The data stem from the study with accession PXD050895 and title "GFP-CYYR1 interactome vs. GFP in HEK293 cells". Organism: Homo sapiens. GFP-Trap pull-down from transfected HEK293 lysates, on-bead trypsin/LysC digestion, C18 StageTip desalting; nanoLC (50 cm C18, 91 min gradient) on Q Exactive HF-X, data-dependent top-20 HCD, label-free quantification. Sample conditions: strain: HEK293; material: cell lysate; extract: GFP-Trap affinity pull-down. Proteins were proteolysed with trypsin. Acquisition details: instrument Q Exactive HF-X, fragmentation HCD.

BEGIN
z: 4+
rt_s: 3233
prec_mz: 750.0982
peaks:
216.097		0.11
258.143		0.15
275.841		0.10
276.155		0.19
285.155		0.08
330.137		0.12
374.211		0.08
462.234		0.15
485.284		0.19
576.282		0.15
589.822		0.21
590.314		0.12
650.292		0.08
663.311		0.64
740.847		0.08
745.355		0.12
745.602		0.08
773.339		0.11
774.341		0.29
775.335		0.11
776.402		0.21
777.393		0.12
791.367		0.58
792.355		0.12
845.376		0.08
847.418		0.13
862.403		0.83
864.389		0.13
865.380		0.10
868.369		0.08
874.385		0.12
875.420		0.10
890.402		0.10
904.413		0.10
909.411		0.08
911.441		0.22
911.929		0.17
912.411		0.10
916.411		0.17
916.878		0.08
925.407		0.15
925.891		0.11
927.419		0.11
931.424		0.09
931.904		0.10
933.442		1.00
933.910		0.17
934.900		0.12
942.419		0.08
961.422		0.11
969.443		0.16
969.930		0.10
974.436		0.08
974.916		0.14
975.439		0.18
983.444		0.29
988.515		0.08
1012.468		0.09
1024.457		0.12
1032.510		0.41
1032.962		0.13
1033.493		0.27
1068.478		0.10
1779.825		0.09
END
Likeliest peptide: NSQDDYDEERKTNLSAVVAAQSNWEK - probable, 90%
Mass error: -3.7 ppm; Share of listed intensity explained: 56%; Bond coverage: 10 of 25; Protein: Signal recognition particle subunit SRP72 (SRP72, O76094); Residues: 138-163; Protein's organism: Homo sapiens; Observed mass: 2996.364 Da
What each peak is:
y(2)	276.155
y(3)	462.234
y(4)	576.282
y(5)	663.311
y(6)	791.367
y(7)	862.403
y(8)	933.442
y(9)	1032.510
b(3)	330.137
b(16)^2+	933.910
b(17)^2+	983.444
b(18)^2+	1032.962
b(19)^2+	1068.478
y(2)-H2O	258.143
y(6)-NH3	774.341
y(7)-NH3	845.376
y(8)-NH3	916.411
b(16)-NH3^2+	925.407
b(17)-H2O^2+	974.436
b(17)-NH3^2+	974.916
b(18)-NH3^2+	1024.457
prec-H2O^4+	745.602
int SQ	216.097